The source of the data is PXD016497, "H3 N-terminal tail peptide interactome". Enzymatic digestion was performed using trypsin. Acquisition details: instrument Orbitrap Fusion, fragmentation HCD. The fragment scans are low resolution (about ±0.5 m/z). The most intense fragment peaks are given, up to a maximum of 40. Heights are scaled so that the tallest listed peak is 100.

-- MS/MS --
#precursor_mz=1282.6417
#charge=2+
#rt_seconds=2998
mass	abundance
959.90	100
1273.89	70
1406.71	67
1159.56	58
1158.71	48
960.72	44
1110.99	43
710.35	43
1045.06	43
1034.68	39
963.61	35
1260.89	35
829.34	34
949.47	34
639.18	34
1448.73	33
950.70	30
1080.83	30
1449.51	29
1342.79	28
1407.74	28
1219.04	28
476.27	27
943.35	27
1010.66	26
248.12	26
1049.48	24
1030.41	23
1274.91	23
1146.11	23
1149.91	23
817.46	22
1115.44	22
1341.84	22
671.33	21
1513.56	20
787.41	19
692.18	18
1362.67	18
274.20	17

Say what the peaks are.
| m/z | ion |
|---|---|
| 248.12 | y2 |
| 476.27 | y4 |
| 639.18 | y5 |
| 710.35 | y6 |
| 1034.68 | y9 |
| 1406.71 | y13 |
| 1010.66 | y18++ |
| 1110.99 | y20++ |
| 1146.11 | y21++ |
| 274.20 | b2 |
| 692.18 | b6 |
| 829.34 | b7 |
| 943.35 | b8 |
| 1030.41 | b9 |
| 1158.71 | b10 |
| 1342.79 | b12 |
| 963.61 | b18++ |
| 1045.06 | b19++ |
| 1513.56 | b14-NH3 |
| 1273.89 | precursor-H2O++ |
| 1407.74 | y13 M+1 |

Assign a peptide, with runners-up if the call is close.
SWASLFHNSKPSSTPQVAYVETK [99%]

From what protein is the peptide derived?
Ubiquitin carboxyl-terminal hydrolase 10-A (usp10-a, Q2NL57), residues 334 to 356 (not unique: other genes encoding it, 1).

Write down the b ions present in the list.
b2, b6, b7, b8, b9, b10, b12, b18 and b19.